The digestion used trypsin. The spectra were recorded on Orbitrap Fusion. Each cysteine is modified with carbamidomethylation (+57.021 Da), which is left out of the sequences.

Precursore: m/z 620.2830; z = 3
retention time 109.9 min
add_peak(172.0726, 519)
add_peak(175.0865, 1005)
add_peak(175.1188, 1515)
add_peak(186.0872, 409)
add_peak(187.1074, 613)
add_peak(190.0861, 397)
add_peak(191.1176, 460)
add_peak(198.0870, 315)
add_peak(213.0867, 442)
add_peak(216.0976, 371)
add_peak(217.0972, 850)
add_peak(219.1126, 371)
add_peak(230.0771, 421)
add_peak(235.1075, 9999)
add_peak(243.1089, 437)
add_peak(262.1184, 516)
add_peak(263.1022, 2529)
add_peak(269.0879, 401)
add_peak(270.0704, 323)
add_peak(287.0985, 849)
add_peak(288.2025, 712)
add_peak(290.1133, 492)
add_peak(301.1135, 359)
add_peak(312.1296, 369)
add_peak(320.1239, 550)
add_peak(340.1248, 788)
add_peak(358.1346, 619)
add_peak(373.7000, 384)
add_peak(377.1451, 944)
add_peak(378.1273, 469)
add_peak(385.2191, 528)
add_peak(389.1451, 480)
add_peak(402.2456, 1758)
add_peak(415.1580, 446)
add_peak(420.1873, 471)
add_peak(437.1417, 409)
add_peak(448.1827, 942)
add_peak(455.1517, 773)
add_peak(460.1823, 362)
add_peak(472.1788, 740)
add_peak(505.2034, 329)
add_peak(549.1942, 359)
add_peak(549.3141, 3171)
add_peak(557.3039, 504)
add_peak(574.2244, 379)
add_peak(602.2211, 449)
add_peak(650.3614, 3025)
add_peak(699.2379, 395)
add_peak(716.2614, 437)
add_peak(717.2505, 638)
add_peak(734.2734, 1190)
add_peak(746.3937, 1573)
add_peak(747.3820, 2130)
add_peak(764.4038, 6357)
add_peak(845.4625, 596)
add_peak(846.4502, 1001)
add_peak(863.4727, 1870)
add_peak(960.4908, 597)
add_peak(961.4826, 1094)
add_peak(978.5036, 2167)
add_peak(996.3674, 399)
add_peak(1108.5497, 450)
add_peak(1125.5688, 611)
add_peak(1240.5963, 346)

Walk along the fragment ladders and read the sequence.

Precursor (3+) at m/z 620.2830: neutral mass 1857.827 Da.

Beginning at water plus a proton (19.018), read the y ions from the C-terminus:
y1 175.1188: +156.1010 = R
y2 288.2025: +113.0837 = L/I
y3 402.2456: +114.0431 = N
y4 549.3141: +147.0685 = F
y5 650.3614: +101.0473 = T
y6 764.4038: +114.0424 = N
y7 863.4727: +99.0689 = V
y8 978.5036: +115.0309 = D
y9 1125.5688: +147.0652 = F
y10 1240.5963: +115.0275 = D
Whole peptide (MH+) minus the last y ion: 618.24 = a gap that this step does not resolve

b ions read from the N-terminal end; the starting point is a proton (1.007):
b2 263.1022: +262.0949 = a gap that fits D + F, or M + M (order open)
b3 320.1239: +57.0217 = G
b4 377.1451: +57.0212 = G
b5 448.1827: +71.0376 = A
b6 505.2034: +57.0207 = G
b8 734.2734: +229.0700 = a gap that fits D + N (order open)
b10 996.3674: +262.0940 = a gap that fits D + F, or M + M (order open)

From b 505.2034, y 1240.5963 and the neutral mass: 114.04 = N

These steps get as far as <262.0949>GGAGNDFDVNTFNLR, leaving the gaps open. L is written for L/I.

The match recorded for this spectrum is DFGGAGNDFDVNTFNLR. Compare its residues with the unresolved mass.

The gap of 262.0949 is DF, calculated 262.095.
Whole peptide: calculated 1857.828 Da, measured 1857.827.

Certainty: 99%
Fragment ions:
235.1075,a2
764.4038,y6
549.3141,y4
650.3614,y5
263.1022,b2
978.5036,y8
747.3820,y6-NH3
863.4727,y7
402.2456,y3
746.3937,y6-H2O
175.1188,y1
734.2734,b8
846.4502,y7-NH3
377.1451,b4
448.1827,b5
287.0985,GND internal
288.2025,y2
717.2505,b8-NH3
358.1346,AGND internal
1125.5688,y9
960.4908,y8-H2O
845.4625,y7-H2O
320.1239,b3
385.2191,y3-NH3
172.0726,GN internal
262.1184,FN internal
420.1873,a5
378.1273,DFD internal
1108.5497,y9-NH3
602.2211,b7-NH3
243.1089,AGN internal
716.2614,b8-H2O
230.0771,ND internal
186.0872,GGA internal
996.3674,b10
373.7000,y6-H2O(2+)
216.0976,NT internal
1240.5963,y10
505.2034,b6
198.0870,NT-H2O internal